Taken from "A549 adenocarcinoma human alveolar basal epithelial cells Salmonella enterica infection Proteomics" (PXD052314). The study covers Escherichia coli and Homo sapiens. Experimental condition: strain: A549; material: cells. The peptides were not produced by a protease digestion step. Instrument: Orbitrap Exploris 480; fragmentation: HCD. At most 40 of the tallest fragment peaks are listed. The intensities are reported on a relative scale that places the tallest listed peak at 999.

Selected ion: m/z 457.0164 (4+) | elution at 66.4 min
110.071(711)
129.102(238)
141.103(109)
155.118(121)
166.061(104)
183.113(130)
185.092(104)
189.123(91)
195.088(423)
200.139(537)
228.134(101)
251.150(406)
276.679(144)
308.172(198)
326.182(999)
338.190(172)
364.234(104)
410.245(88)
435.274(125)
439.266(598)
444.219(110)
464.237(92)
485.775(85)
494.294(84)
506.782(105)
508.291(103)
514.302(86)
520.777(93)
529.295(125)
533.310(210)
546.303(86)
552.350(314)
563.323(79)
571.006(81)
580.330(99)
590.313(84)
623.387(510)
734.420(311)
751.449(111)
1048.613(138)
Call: NLGHLNKPSIQALIHGL
Assignment confidence: confident
Modified residues: none
Molecular formula: C82H137N25O22
Calculated monoisotopic mass: 1824.0370 Da
Explained intensity: 76%
Bonds covered: 10 of 16
Protein: 26S proteasome non-ATPase regulatory subunit 14 (PSMD14, O00487)
Precursor neutral mass: 1824.036 Da
Fragment assignments: 110.071 = Imm-H, 185.092 = internal PS, 189.123 = y2, 195.088 = internal GH, 200.139 = a2, 228.134 = b2, 251.150 = internal HL, 276.679 = y5^2, 308.172 = y3-H2O, 326.182 = y3, 364.234 = internal LIH, 435.274 = internal ALIH, 439.266 = y4, 514.302 = y14^3, 529.295 = b10-NH3^2, 533.310 = y15^3, 552.350 = y5, 571.006 = y16^3, 623.387 = y6, 734.420 = y7-NH3, 751.449 = y7, 1048.613 = y10